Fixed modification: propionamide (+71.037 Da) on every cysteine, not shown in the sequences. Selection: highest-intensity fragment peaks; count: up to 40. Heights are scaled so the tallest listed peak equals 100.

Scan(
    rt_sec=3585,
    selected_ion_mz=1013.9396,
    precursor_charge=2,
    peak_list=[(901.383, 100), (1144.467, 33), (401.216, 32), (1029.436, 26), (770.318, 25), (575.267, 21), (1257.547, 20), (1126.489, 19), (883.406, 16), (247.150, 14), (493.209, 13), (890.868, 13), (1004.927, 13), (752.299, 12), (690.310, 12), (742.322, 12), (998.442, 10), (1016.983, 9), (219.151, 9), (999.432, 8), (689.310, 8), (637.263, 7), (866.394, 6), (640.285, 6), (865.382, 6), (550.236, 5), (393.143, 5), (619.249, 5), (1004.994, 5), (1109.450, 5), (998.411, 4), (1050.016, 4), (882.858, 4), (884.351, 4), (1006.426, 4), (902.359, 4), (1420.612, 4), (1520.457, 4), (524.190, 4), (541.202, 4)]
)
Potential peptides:
#1 FVMDGGYLDQPDNCPER 0.99
Molecular formula: C86H127N23O30S2
Calculated monoisotopic mass: 2025.8561 Da
Backbone bonds with an ion: 11 of 16
Protein: Insulin receptor (INSR, P06213)
Location: 1248-1264
Observed mass: 2025.865 Da
Ions assigned:
219.151 a2
393.143 int(DGGY)
401.216 y3
493.209 b4
550.236 b5
575.267 y4
689.310 y5
742.322 a7
752.299 b7-H2O
770.318 b7
865.382 b8-H2O
883.406 b8
884.351 y7-NH3
890.868 y15++
901.383 y7
998.442 b9
1004.927 precursor-H2O++
1029.436 y8
1109.450 b10-NH3
1126.489 b10
1144.467 y9
1257.547 y10
1420.612 y11

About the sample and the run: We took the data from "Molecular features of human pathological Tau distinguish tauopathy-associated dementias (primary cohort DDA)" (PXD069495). The sample was taken from Homo sapiens. Conditions of this sample: material: cerebral cortex; clinical group: Alzheimer disease; extract: sarkosyl-insoluble fraction. Proteins were subjected to digestion with trypsin. The instrument used was timsTOF Pro.